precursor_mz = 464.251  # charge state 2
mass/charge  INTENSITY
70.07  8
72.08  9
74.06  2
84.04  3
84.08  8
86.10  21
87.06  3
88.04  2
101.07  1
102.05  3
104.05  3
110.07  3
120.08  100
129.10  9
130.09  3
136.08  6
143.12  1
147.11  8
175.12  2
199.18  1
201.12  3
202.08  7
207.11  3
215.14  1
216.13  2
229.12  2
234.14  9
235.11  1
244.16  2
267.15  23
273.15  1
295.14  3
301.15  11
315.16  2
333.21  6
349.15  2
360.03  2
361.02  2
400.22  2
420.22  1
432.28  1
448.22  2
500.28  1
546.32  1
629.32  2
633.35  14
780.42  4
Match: FFSNVVSK, 99%
Explained intensity: 75%; Protein match: Bifunctional purine biosynthesis protein ATIC (ATIC, A0A671X2J0); Position in protein: 408-415; Precursor neutral mass: 926.487 Da
Ions assigned:
72.08 Imm-V
84.08 Imm-K-NH3
87.06 Imm-N
120.08 Imm-F
129.10 y1-H2O
130.09 y1-NH3
147.11 y1
202.08 internal-SN
207.11 internal-FS-CO
216.13 y2-H2O
234.14 y2
235.11 internal-FS
267.15 a2
295.14 b2
301.15 internal-SNV
333.21 y3
349.15 internal-FSN
400.22 internal-SNVV
432.28 y4
448.22 internal-FSNV
546.32 y5
633.35 y6
780.42 y7

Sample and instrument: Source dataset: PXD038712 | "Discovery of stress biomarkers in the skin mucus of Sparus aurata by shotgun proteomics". The specimen is from Sparus aurata. Experimental condition: material: skin mucus; treatment: hypoxia. Digestion enzyme: trypsin. Acquisition was done on Q Exactive.